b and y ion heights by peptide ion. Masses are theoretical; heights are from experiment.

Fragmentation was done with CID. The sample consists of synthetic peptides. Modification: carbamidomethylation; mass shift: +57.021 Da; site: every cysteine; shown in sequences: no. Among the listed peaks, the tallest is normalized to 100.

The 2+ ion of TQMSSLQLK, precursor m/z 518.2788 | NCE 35
<peaks>
806.444 -- 100 (y7+)
230.114 -- 37 (b2+)
675.404 -- 26 (y6+)
501.340 -- 19 (y4+)
361.154 -- 9 (b3+)
588.372 -- 5 (y5+)
388.255 -- 4 (y3+)
260.197 -- 3 (y2+)
776.361 -- 3 (b7+)
889.445 -- 3 (b8+)
403.726 -- 2 (y7++)
448.186 -- 2 (b4+)
467.755 -- 2 (y8++)
648.302 -- 2 (b6+)
</peaks>

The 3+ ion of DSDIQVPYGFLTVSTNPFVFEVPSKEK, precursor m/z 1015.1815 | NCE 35
<peaks>
1193.620 -- 100 (y21++)
1307.184 -- 25 (y23++)
1243.154 -- 23 (y22++)
658.304 -- 12 (b6+)
318.093 -- 2 (b3+)
431.177 -- 2 (b4+)
559.236 -- 2 (b5+)
961.517 -- 2 (y17++)
1063.562 -- 2 (y19++)
804.917 -- 1 (y14++)
816.446 -- 1 (y7+)
904.975 -- 1 (y16++)
1363.726 -- 1 (y24++)
</peaks>

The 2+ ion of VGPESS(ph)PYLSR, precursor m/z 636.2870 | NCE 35
<peaks>
558.242 -- 100 (y9++)
586.753 -- 53 (y10++)
889.382 -- 15 (y7+)
262.151 -- 8 (y2+)
509.716 -- 8 (y8++)
375.235 -- 7 (y3+)
383.193 -- 7 (b4+)
802.349 -- 7 (y6+)
538.298 -- 5 (y4+)
470.225 -- 3 (b5+)
1010.423 -- 2 (b9+)
1018.424 -- 1 (y8+)
1115.477 -- 1 (y9+)
</peaks>

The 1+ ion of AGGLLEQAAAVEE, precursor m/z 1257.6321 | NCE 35
<peaks>
981.536 -- 100 (b11+)
882.468 -- 38 (b10+)
1110.579 -- 37 (b12+)
811.431 -- 18 (b9+)
740.394 -- 10 (b8+)
669.357 -- 4 (b7+)
846.384 -- 3 (y8+)
717.341 -- 2 (y7+)
541.298 -- 1 (b6+)
</peaks>

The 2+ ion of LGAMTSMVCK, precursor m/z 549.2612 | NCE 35
<peaks>
725.332 -- 100 (y6+)
624.284 -- 53 (y5+)
537.252 -- 46 (y4+)
856.373 -- 44 (y7+)
984.431 -- 27 (y9+)
406.212 -- 23 (y3+)
927.410 -- 23 (y8+)
951.410 -- 21 (b9+)
242.150 -- 20 (b3+)
307.143 -- 18 (y2+)
373.190 -- 13 (b4+)
492.719 -- 13 (y9++)
464.208 -- 12 (y8++)
474.238 -- 11 (b5+)
171.113 -- 10 (b2+)
561.270 -- 10 (b6+)
791.379 -- 9 (b8+)
428.690 -- 8 (y7++)
692.311 -- 7 (b7+)
312.646 -- 4 (y5++)
363.170 -- 3 (y6++)
</peaks>

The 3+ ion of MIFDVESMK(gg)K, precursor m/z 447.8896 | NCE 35
<peaks>
549.268 -- 100 (y8++)
606.296 -- 37 (b5+)
607.323 -- 24 (y4+)
245.132 -- 14 (b2+)
304.165 -- 10 (y4++)
368.687 -- 6 (y5++)
389.251 -- 6 (y2+)
418.221 -- 6 (y6++)
507.227 -- 6 (b4+)
520.291 -- 5 (y3+)
736.366 -- 5 (y5+)
475.734 -- 4 (y7++)
735.338 -- 4 (b6+)
835.434 -- 2 (y6+)
147.113 -- 1 (y1+)
392.200 -- 1 (b3+)
598.278 -- 1 (b9++)
</peaks>